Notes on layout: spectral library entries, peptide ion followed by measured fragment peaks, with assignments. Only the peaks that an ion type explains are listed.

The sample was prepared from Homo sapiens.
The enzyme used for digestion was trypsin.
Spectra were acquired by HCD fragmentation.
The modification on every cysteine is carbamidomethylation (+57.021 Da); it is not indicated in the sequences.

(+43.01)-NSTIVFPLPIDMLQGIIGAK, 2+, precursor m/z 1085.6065
120.081[54] F immonium
129.102[52] y1-H2O
130.086[36] y1-NH3
147.113[43] y1
158.056[52] b1
183.149[60] int(PL-CO)
211.144[59] int(PL)
213.160[28] int(IV)
215.139[23] int(TI)
217.134[22] int(FP-CO)
227.078[38] b2-H2O
242.150[30] int(LQ)
245.087[23] b2
245.129[26] int(FP)
275.171[81] y3
326.172[46] int(PID)
328.125[619] b3-H2O
346.136[239] b3
388.257[64] y4
401.239[23] int(STIV)
431.223[43] a4
441.209[999] b4-H2O
457.212[23] int(PIDM)
459.220[673] b4
536.307[23] int(PLPID)
540.275[28] b5-H2O
541.266[29] b5-NH3
558.288[456] b5
558.363[67] y6
570.294[35] int(PIDML)
628.358[82] y12(2+)
686.422[48] y7
698.354[34] int(PIDMLQ)
799.500[47] y8
806.958[88] y15(2+)
930.551[65] y9
1045.579[68] y10
1255.710[239] y12
1368.804[33] y13
1465.846[444] y14
1612.914[154] y15
1711.993[54] y16
Reliability: 99%

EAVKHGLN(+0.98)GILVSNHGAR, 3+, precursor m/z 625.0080
110.072[167] H immonium
175.119[49] y1
183.078[36] b2-H2O
195.088[45] int(HG)
201.087[199] b2
220.623[39] y4(2+)
228.172[51] int(VK)
303.179[84] y3
321.161[150] y6(2+)
370.694[241] y7(2+)
416.717[74] b8-H2O(2+)
423.201[42] int(HGLN(+0.98))
427.234[265] y8(2+)
440.238[250] y4
501.774[71] b10-H2O(2+)
510.776[66] b10(2+)
547.301[132] b5-H2O
554.278[156] y5
558.320[70] b11-H2O(2+)
567.323[72] b11(2+)
619.006[159] parent-H2O(3+)
641.313[999] y6
723.379[279] y14(2+)
740.382[905] y7
787.429[50] y15(2+)
853.463[589] y8
889.448[64] b9-H2O
907.475[83] b9
1003.537[66] b10-NH3
1020.552[210] b10
1023.570[88] y10
1115.609[70] b11-H2O
Reliability: 99%

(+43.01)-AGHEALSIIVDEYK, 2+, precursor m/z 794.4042
129.102[472] y1-H2O
130.086[199] y1-NH3
136.076[502] Y immonium
147.113[586] y1
167.093[186] int(GH-CO)
195.088[278] int(GH)
201.123[186] int(LS)
213.160[116] int(IV)
245.077[143] int(DE)
267.109[207] int(HE)
281.136[581] a3
292.166[111] y2-H2O
296.197[103] int(LSI-H2O)
309.131[902] b3
310.176[853] y2
314.208[185] int(LSI)
324.130[288] int(GHE)
328.187[136] int(IVD)
344.146[255] int(VDE)
385.245[106] int(ALSI)
395.167[495] int(GHEA)
410.179[176] a4
421.208[303] y3-H2O
438.173[999] b4
439.218[306] y3
509.210[892] b5
554.246[585] y4
622.295[403] b6
653.314[531] y5
691.317[393] b7-H2O
708.872[193] y12(2+)
709.325[271] b7
766.399[380] y6
804.400[497] b8-H2O
822.411[115] b8
879.482[122] y7
935.493[203] b9
966.515[504] y8
1079.599[346] y9
1150.637[556] y10
1279.679[363] y11
Reliability: 99%

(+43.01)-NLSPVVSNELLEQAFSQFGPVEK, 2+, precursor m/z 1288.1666
101.071[107] Q immonium
120.081[280] F immonium
129.102[157] y1-H2O
147.113[184] y1
158.056[358] b1
169.134[454] int(PV-CO)
197.129[585] int(PV)
258.145[234] y2-H2O
271.140[686] b2
276.157[280] y2
284.161[201] int(SPV)
296.197[487] int(PVV)
326.171[109] int(PVE)
330.178[110] a3
340.161[289] b3-H2O
358.172[841] b3
383.231[270] int(SPVV)
437.215[214] b4-H2O
455.223[108] b4
472.277[532] y4
511.288[111] y5-H2O
529.299[999] y5
554.293[467] b5
626.312[224] int(PVVSNE)
653.365[235] b6
676.367[660] y6
804.422[176] y7
891.456[695] y8
966.449[92] b9-NH3
983.477[222] b9
1038.527[474] y9
1101.054[98] y20-NH3(2+)
1109.567[591] y10
1220.598[193] y11-NH3
1237.627[309] y11
1348.644[105] y12-H2O
1366.668[400] y12
1479.750[268] y13
1592.841[136] y14
1922.966[150] y17
Reliability: 90%

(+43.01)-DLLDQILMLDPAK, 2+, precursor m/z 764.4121
101.071[73] Q immonium
104.053[37] M immonium
129.102[170] y1-H2O
130.086[80] y1-NH3
141.102[40] int(PA-CO)
147.113[220] y1
159.040[39] b1
169.097[69] int(PA)
199.180[98] int(LL-CO)
201.123[139] y2-NH3
218.150[97] y2
227.175[91] int(LL)
229.118[122] int(LD)
242.150[49] int(QI)
244.093[114] int(DQ)
244.129[93] a2
272.124[880] b2
297.192[45] y3-H2O
315.203[999] y3
342.203[160] int(LLD)
357.177[226] int(LDQ)
357.215[61] a3
367.197[70] b3-H2O
385.208[398] b3
412.215[37] y4-H2O
430.230[461] y4
470.261[139] int(LLDQ)
500.235[164] b4
543.314[188] y5
628.293[181] b5
674.354[370] y6
724.349[38] b6-NH3
741.376[316] b6
787.438[540] y7
854.460[86] b7
900.523[211] y8
1011.560[80] y9-NH3
1028.581[93] y9
1143.609[366] y10
1256.694[79] y11
Reliability: 99%

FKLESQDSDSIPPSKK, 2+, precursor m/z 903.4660
120.080[25] F immonium
129.102[311] y1-H2O
147.112[20] y1
215.138[19] int(LE-CO)
243.133[27] int(LE)
259.143[17] b2-NH3
275.207[27] y2
276.171[152] b2
282.144[28] int(PPS)
313.187[48] int(PSK)
362.239[23] y3
371.243[28] b3-H2O
389.254[133] b3
410.239[204] int(PPSK)
459.292[97] y4
518.294[26] b4
538.334[81] y5-H2O
556.345[999] y5
669.424[28] y6
756.461[45] y7
766.382[18] b14(2+)
829.921[21] y15(2+)
848.408[31] b7
871.479[18] y8
894.948[18] parent-NH3(2+)
958.508[22] y9
1073.534[35] y10
1137.491[40] b10
1201.588[28] y11
1232.575[40] b11-H2O
1233.554[31] b11-NH3
1250.588[81] b11
1288.640[74] y12
1400.636[20] y13-NH3
1417.680[69] y13
1530.757[47] y14
Reliability: 99%